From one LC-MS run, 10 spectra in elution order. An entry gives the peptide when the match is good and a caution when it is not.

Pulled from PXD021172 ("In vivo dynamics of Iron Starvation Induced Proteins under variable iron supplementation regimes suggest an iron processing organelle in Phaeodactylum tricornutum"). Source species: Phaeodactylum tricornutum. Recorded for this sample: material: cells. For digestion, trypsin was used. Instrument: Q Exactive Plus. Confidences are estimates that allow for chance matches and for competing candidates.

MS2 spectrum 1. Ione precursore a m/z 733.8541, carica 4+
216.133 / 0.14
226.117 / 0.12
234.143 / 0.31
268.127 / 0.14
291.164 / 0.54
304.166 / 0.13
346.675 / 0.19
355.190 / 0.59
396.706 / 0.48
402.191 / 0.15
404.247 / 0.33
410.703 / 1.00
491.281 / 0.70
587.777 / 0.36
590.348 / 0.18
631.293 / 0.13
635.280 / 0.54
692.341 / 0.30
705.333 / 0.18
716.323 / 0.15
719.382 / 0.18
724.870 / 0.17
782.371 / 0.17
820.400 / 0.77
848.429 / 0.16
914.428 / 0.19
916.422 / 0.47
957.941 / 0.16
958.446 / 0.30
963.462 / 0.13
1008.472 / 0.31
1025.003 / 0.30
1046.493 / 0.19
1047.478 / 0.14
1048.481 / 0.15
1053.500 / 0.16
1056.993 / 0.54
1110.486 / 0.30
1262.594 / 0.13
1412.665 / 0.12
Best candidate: (cam)-KPQSHGQPTSSINTSSKM(ox)DEEVSLGSK (moderate, 80%) / KPQSH(cam)GQPTSSINTSSKM(ox)DEEVSLGSK (very weak, 10%) / something unlisted (very weak, 10%)
The fragments leave the site open.
Labelled peaks under the best match:
- y2-H2O, 216.133
- int(PQ), 226.117
- y2, 234.143
- y3, 291.164
- b6^2, 346.675
- b7-NH3^2, 402.191
- y4, 404.247
- b7^2, 410.703
- y5, 491.281
- b11-H2O^2, 587.777
- y6, 590.348
- y24^4, 631.293
- int(PQSHGQ), 635.280
- b6, 692.341
- y7, 719.382
- b7, 820.400
- y8, 848.429
- y17^2, 914.428
- y26^3, 916.422
- y18^2, 957.941
- y18^2 isotope, 958.446
- y9, 963.462
- y19^2, 1008.472
- y10-CH4SO, 1046.493
- y20-NH3^2, 1048.481
- y20^2, 1056.993
- y10, 1110.486

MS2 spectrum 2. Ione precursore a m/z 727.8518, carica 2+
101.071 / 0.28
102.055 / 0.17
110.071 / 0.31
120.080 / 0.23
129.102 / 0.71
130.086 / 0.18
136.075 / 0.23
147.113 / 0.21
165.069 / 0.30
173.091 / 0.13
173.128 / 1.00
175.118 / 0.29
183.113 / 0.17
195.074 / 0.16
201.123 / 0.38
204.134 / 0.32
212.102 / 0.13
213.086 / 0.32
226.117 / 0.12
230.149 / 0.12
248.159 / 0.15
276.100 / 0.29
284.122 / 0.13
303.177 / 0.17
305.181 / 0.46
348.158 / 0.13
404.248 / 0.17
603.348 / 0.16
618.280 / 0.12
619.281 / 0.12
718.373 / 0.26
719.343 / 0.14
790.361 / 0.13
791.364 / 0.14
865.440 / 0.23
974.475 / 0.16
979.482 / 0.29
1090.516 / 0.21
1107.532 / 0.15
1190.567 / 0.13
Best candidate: unknown

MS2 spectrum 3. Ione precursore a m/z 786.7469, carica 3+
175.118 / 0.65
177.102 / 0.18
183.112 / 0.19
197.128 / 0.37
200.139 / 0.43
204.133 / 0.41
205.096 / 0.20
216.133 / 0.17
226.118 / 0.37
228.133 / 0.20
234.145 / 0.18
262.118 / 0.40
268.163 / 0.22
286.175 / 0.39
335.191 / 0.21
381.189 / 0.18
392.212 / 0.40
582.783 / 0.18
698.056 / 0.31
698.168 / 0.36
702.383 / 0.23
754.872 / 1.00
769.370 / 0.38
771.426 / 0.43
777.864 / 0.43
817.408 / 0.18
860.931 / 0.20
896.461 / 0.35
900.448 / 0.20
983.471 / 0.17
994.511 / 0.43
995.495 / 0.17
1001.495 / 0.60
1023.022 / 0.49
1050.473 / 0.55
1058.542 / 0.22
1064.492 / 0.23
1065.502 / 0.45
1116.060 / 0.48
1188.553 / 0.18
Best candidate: KNAGPVAVTIETTRGD(cam)DGALTSK (very weak, 10%) / KNAGPVAVTIETTRGDD(cam)GALTSK (very weak, 10%) / KNAGPVAVTIE(cam)TTRGDDGALTSK (very weak, 10%) / something unlisted (moderate, 70%)
The fragments leave the site open.
Labelled peaks under the best match:
- b4-H2O^2, 177.102
- y2-H2O, 216.133
- b2-NH3, 226.118
- y2, 234.145
- int(PVA), 268.163
- int(ALT), 286.175
- y3, 335.191
- y16^2, 860.931
- y17^2, 896.461
- y19^2, 994.511
- y20^2, 1023.022
- y21^2, 1058.542

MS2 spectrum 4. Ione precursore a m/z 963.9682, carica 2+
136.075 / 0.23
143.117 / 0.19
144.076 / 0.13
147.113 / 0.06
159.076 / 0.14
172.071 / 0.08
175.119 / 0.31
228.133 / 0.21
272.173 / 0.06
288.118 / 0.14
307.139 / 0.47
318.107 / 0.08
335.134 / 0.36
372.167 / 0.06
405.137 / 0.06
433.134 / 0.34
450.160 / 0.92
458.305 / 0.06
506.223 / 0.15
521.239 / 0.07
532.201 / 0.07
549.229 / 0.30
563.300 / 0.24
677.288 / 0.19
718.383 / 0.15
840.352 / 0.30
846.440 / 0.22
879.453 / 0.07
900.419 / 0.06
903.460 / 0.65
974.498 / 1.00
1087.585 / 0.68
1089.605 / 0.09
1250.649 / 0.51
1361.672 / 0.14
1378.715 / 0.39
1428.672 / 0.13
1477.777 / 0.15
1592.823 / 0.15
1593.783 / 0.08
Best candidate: (cam)-NYDVQYIAGGATQNSIR (moderate, 75%) / something unlisted (very weak, 25%)
Labelled peaks:
- immonium Y, 136.075
- a1, 144.076
- b1, 172.071
- y1, 175.119
- int(VQ), 228.133
- a2, 307.139
- b2-NH3, 318.107
- b2, 335.134
- b3-NH3, 433.134
- b3, 450.160
- int(YDVQ), 506.223
- b4-NH3, 532.201
- b4, 549.229
- b5, 677.288
- y6, 718.383
- b6, 840.352
- y8, 846.440
- y9, 903.460
- y10, 974.498
- y11, 1087.585
- y12, 1250.649
- y13-NH3, 1361.672
- y13, 1378.715
- y14, 1477.777

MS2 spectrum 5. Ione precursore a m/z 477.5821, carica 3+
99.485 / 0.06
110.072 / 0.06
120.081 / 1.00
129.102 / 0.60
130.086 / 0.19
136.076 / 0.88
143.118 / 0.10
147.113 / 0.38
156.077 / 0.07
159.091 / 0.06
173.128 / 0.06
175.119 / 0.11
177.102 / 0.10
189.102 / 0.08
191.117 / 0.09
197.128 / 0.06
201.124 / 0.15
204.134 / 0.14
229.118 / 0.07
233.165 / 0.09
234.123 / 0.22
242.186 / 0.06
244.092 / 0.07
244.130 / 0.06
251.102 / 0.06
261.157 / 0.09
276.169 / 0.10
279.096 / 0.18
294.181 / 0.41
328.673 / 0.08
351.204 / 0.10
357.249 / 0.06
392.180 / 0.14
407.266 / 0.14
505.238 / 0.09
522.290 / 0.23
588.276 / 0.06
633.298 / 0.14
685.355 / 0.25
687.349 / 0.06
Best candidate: (cam)-GFKDQIYDIFK (weak, 60%) / GFKD(cam)QIYDIFK (very weak, 10%) / something unlisted (very weak, 30%)
The fragments leave the site open.
Labelled peaks under the best match:
- immonium F, 120.081
- y1-H2O, 129.102
- y1-NH3, 130.086
- immonium Y, 136.076
- y1, 147.113
- int(DI-CO), 201.124
- y3^2, 204.134
- int(DI), 229.118
- int(IF-CO), 233.165
- a2, 234.123
- int(DQ), 244.092
- int(KD), 244.130
- int(YD-CO), 251.102
- int(IF), 261.157
- y2-H2O, 276.169
- int(YD), 279.096
- y2, 294.181
- int(IYD), 392.180
- y3, 407.266
- b4, 505.238
- y4, 522.290
- b5, 633.298
- y5, 685.355

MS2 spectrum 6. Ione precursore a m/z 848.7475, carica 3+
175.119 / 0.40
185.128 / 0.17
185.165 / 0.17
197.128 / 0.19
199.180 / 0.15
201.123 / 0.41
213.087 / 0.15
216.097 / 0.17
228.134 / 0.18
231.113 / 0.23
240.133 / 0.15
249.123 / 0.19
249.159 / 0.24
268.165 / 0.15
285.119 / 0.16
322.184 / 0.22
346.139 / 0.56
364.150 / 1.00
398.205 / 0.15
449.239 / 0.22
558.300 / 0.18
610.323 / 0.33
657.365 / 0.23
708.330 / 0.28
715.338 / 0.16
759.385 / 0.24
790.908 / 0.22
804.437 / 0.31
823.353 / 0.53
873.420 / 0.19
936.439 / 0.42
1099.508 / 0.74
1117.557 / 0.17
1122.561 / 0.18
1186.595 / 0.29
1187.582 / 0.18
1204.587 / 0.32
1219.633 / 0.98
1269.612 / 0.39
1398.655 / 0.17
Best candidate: SASGIASVASTNVEGIYLDQEEFR selected as M+1 (strong, 90%)
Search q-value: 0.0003
Labelled peaks:
- y1, 175.119
- int(ASG), 216.097
- b4-H2O, 285.119
- y2, 322.184
- b5-H2O, 398.205
- y5, 708.330
- y6, 823.353
- y7, 936.439
- y8, 1099.508
- y10, 1269.612
- y11, 1398.655

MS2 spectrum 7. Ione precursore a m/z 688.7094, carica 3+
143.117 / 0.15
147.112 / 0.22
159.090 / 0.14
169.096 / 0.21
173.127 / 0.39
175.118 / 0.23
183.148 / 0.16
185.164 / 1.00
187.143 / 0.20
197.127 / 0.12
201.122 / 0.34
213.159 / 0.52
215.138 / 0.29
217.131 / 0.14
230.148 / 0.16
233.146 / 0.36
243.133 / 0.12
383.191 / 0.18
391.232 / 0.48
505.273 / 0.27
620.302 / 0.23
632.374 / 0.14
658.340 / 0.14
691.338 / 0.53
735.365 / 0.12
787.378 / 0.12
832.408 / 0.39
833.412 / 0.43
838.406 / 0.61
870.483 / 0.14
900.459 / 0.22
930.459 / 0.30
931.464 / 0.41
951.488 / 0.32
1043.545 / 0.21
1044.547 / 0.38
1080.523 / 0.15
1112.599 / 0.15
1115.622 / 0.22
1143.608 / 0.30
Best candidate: LVITKEEGLELFADNPFK selected as M+1 (very strong, 99%)
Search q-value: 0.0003
Labelled peaks:
- y1, 147.112
- a2, 185.164
- int(IT-CO), 187.143
- int(IT-H2O), 197.127
- b2, 213.159
- int(IT), 215.138
- int(TK), 230.148
- int(LE), 243.133
- y3, 391.232
- y4, 505.273
- y5, 620.302
- y6, 691.338
- y7, 838.406
- b8, 870.483
- y8, 951.488
- y9, 1080.523

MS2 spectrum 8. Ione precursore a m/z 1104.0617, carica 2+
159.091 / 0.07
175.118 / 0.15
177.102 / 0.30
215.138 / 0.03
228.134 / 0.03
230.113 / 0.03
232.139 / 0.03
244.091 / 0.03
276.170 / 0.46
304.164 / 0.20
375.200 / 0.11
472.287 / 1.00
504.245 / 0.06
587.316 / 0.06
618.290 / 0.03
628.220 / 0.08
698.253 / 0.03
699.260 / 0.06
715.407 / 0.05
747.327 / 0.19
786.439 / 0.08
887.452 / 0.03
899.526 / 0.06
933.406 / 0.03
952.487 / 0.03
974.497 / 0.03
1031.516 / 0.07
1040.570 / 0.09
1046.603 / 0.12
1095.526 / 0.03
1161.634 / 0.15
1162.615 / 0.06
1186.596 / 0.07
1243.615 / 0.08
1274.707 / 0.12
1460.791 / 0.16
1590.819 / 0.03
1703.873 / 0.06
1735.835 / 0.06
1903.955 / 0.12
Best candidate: (cam)-FVAENEWIDFLAKDPSIR (moderate, 70%) / something unlisted (very weak, 30%)
Labelled peaks:
- immonium W, 159.091
- y1, 175.118
- a1, 177.102
- int(EN), 244.091
- a2, 276.170
- b2, 304.164
- b3, 375.200
- y4, 472.287
- b4, 504.245
- y5, 587.316
- b5, 618.290
- y6, 715.407
- b6, 747.327
- y7, 786.439
- y8, 899.526
- b7, 933.406
- y16^2, 952.487
- y9, 1046.603
- prec-NH3^2, 1095.526
- y10, 1161.634
- y11, 1274.707
- y12, 1460.791
- y14, 1703.873
- b14, 1735.835
- y16, 1903.955

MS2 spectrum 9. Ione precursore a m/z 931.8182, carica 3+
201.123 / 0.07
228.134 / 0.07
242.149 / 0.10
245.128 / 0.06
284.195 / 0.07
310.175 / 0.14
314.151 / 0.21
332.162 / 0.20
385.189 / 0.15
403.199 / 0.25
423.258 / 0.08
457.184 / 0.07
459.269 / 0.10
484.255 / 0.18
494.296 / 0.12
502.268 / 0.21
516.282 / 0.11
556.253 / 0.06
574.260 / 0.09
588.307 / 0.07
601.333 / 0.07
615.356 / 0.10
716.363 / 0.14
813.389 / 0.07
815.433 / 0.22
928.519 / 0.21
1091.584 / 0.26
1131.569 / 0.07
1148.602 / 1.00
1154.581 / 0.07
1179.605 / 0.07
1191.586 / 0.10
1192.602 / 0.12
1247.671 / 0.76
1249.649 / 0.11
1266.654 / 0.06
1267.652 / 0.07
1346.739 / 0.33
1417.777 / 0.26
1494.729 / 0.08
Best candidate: VSAC(cam)GVVASILQ(deam)LNNSNSEELLALYK (weak, 40%) / VSAC(cam)GVVASILQLNNSNSEELLALYK selected as M+1 (very weak, 15%) / VSAC(cam)GVVASILQLNN(deam)SNSEELLALYK (very weak, 15%) / VSAC(cam)GVVASILQLN(deam)NSNSEELLALYK (very weak, 15%)
The extra dalton could be deamidation or an isotope peak.
Labelled peaks under the best match:
- y2, 310.175
- y3, 423.258
- b5-H2O, 457.184
- y4, 494.296
- b6-H2O, 556.253
- b6, 574.260
- b9-H2O, 813.389
- y10, 1179.605
- y11, 1266.654
- y11 isotope, 1267.652
- y13, 1494.729

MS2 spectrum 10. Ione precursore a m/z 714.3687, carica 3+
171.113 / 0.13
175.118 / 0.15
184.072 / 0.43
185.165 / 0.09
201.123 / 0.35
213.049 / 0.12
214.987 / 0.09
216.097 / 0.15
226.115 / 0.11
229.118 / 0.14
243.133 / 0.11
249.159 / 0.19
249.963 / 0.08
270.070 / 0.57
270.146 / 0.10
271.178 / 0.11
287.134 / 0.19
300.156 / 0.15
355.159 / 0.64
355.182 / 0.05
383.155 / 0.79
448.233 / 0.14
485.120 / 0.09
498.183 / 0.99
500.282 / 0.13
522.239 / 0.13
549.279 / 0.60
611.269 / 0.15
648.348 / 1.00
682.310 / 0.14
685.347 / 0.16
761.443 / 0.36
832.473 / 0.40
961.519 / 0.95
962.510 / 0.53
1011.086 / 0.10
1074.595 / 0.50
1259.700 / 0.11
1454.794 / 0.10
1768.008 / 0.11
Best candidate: DN(-nh3)GIDLAVTNAIEAIVTC(cam)LR (moderate, 70%) / something unlisted (very weak, 30%)
Labelled peaks:
- int(GI), 171.113
- y1, 175.118
- int(VT), 201.123
- b2, 213.049
- int(TN), 216.097
- int(ID), 229.118
- int(IE), 243.133
- b3, 270.070
- y2-NH3, 271.178
- int(TNA), 287.134
- int(DLA), 300.156
- a4, 355.159
- b4, 383.155
- y3, 448.233
- b5, 498.183
- y4, 549.279
- b6, 611.269
- y5, 648.348
- b7, 682.310
- y6, 761.443
- y7, 832.473
- y8, 961.519
- y9, 1074.595
- y11, 1259.700